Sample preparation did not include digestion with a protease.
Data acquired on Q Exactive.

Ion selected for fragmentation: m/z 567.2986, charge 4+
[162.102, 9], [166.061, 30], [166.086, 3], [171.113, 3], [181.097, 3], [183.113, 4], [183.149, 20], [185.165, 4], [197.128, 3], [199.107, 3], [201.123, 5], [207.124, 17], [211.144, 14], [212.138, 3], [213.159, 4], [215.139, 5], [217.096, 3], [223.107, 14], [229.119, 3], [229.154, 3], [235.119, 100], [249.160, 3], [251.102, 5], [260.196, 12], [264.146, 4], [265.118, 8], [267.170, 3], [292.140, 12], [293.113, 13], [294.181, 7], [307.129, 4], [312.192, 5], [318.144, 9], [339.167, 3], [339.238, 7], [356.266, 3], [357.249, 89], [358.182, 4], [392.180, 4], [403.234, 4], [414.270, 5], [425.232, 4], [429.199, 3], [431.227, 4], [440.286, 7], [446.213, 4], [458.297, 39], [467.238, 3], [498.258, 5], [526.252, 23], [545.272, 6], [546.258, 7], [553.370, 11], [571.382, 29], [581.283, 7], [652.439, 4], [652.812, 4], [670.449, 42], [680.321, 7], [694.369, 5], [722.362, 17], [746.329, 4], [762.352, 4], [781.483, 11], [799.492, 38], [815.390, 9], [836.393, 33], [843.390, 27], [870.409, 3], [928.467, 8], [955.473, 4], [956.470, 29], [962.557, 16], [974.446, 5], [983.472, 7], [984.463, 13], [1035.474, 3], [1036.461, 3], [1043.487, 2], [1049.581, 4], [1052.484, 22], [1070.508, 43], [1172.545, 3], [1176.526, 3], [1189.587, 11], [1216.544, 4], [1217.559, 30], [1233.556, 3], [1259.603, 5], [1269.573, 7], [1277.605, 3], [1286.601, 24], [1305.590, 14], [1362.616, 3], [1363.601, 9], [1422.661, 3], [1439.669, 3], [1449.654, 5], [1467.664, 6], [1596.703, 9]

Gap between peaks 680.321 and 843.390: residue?
The match is tyrosine (Y): gap 163.069, residue mass 163.063.

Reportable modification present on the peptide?
No.

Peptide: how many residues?
20 residues long.

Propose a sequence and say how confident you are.
- PHPGHPGYINFSYEVLTPLK | 0.99

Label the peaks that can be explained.
  171.113 internal-TP-CO
  181.097 internal-TP-H2O
  183.149 internal-PL-CO
  185.165 internal-VL-CO
  197.128 internal-LT-H2O
  199.107 internal-TP
  201.123 internal-EV-CO
  207.124 a2
  211.144 internal-PL
  213.159 internal-VL
  215.139 internal-LT
  223.107 internal-SY-CO
  229.119 internal-EV
  235.119 b2
  251.102 internal-SY
  260.196 y2
  265.118 internal-YE-CO
  292.140 internal-HPG
  293.113 internal-YE
  294.181 internal-LTP-H2O
  312.192 internal-LTP
  318.144 internal-PGY
  339.238 y3-H2O
  357.249 y3
  392.180 internal-YEV
  429.199 internal-HPGH
  431.227 internal-PGYI
  440.286 y4-H2O
  446.213 internal-PGHPG
  458.297 y4
  498.258 a5
  526.252 b5
  545.272 internal-PGYIN
  553.370 y5-H2O
  571.382 y5
  652.439 y6-H2O
  652.812 b12(2+)
  670.449 y6
  680.321 b7
  781.483 y7-H2O
  799.492 y7
  815.390 a8
  843.390 b8
  955.473 b17(2+)
  956.470 b9
  962.557 y8
  1049.581 y9
  1070.508 b10
  1286.601 b12-H2O
  1449.654 b13-H2O
  1467.664 b13

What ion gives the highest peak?
For m/z 235.119, the assignment is b2: the first 2 residues (PH), charge 1+.

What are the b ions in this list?
b2, b5, b7, b8, b9, b10, b12, b13 and b17.

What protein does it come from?
Amelogenin, X isoform (AMELX, Q99217), residues 21 to 40.

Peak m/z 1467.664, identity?
The ion b13 accounts for m/z 1467.664: the first 13 residues (PHPGHPGYINFSY), charge 1+.